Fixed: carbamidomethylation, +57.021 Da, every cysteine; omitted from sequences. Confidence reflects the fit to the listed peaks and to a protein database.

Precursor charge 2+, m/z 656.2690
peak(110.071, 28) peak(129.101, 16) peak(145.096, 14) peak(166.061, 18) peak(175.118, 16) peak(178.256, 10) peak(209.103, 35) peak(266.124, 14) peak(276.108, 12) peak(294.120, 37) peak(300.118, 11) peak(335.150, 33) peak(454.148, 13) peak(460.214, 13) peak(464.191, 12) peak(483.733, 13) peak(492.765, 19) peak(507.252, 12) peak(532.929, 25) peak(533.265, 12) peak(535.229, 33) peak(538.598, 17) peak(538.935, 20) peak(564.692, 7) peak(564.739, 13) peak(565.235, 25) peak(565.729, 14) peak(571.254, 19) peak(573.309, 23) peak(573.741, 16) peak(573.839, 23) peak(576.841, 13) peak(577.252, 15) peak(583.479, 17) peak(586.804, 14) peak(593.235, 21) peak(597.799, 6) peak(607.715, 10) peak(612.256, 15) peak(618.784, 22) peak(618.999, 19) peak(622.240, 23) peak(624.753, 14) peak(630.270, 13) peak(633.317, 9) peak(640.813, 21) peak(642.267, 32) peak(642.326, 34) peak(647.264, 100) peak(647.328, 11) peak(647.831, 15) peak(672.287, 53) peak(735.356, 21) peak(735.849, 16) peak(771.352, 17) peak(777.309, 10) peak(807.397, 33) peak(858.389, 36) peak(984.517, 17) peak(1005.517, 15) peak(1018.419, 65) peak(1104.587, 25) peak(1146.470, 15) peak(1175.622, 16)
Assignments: 175.118 y1 +R, 335.150 y2 +C, 464.191 y3 +E, 535.229 y4 +A, 672.287 y5 +H, 771.352 y6 +V, 858.389 y7 +S, 1018.419 y8 +C, 1146.470 y9 +Q, 573.741 y9++, 166.061 b1 +(fo)-H, 294.120 b2 +Q, 454.148 b3 +C, 777.309 b6 +SVH, 564.739 y9-H2O++, 565.235 y9-NH3++, 276.108 b2-H2O, 622.240 b5-H2O, 266.124 a2, 647.264 precursor-H2O++, 209.103 HA internal, 110.071 immonium H
What it could be:
#1 (fo)-HQCSVHAECR	fairly high, 90%
Modified residues: formylation on the N-terminus; Chemical formula: C50H78N20O18S2; Theoretical neutral mass: 1310.5244 Da; Mass error: -0.8 ppm; Bond coverage: 9 of 9; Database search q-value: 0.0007; Measured neutral mass: 1310.523 Da

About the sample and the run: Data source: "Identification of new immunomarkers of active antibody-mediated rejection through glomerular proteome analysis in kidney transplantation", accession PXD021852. The biological source of the sample is Homo sapiens. The sample: material: laser-microdissected glomeruli from FFPE kidney allograft biopsy. The protease here was trypsin. The instrument was Orbitrap Fusion Lumos.